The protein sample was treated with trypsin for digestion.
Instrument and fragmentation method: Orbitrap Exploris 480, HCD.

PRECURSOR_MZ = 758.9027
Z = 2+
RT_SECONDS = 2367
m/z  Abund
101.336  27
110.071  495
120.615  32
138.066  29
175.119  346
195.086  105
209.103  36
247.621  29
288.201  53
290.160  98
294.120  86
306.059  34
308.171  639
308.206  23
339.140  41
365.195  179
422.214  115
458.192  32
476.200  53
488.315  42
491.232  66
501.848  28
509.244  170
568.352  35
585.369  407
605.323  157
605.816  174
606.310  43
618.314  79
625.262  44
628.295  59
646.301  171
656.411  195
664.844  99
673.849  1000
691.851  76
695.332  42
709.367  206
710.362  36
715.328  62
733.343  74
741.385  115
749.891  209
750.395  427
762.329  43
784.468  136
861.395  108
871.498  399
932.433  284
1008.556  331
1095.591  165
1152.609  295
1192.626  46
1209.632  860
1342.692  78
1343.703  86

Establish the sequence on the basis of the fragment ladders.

The precursor is at m/z 758.9027, its charge is 2+, and its neutral mass is 1515.791 Da.

y series, read from the C-terminus, starting from water plus a proton (19.018):
y1 175.119: +156.101 = R
y2 288.201: +113.082 = L/I
y4 488.315: +200.114 = a gap consistent with L/I + S, or T + V
y5 585.369: +97.054 = P
y6 656.411: +71.042 = A
y7 784.468: +128.057 = Q
y8 871.498: +87.030 = S
y9 1008.556: +137.058 = H
y10 1095.591: +87.035 = S
y11 1152.609: +57.018 = G
y12 1209.632: +57.023 = G
MH+ minus the last y ion: 307.17 = an unassigned stretch

From a start of one proton (1.007), the b ions read from the N-terminal end:
b? 308.171: +307.164 = an unassigned stretch
b? 365.195: +57.024 = G
b? 422.214: +57.019 = G
b? 509.244: +87.030 = S
b? 646.301: +137.057 = H
b? 733.343: +87.042 = S
b? 861.395: +128.052 = Q
b? 932.433: +71.038 = A
b? 1342.692: +410.259 = an unassigned stretch
MH+ less water exceeds the last b ion by 156.10, corresponding to R

Result: (307.164 Da)GGSHSQAP(200.114 Da)LR, incomplete where a mass is shown. L is written for L/I.

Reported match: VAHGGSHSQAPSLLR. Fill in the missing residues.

- VAH: calculated 307.164, observed 307.164
- SL: calculated 200.116, observed 200.114
The whole peptide comes to 1515.791 Da, against 1515.791 measured.

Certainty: 0.99
Assignments: 110.071 (imm(H)); 175.119 (y_1); 195.086 (int(HG)); 209.103 (int(AH)); 288.201 (y_2); 290.160 (b_3-H2O); 308.171 (b_3); 339.140 (int(HGGS)); 365.195 (b_4); 422.214 (b_5); 488.315 (y_4); 491.232 (b_6-H2O); 509.244 (b_6); 568.352 (y_5-NH3); 585.369 (y_5); 605.323 (y_12^2); 618.314 (a_7); 628.295 (b_7-H2O); 646.301 (b_7); 656.411 (y_6); 664.844 (y_13-H2O^2); 673.849 (y_13^2); 709.367 (y_14^2); 715.328 (b_8-H2O); 733.343 (b_8); 749.891 (prec-H2O^2); 750.395 (prec-NH3^2); 784.468 (y_7); 861.395 (b_9); 871.498 (y_8); 932.433 (b_10); 1008.556 (y_9); 1095.591 (y_10); 1152.609 (y_11); 1209.632 (y_12); 1342.692 (b_14); 1343.703 (b_14 isotope)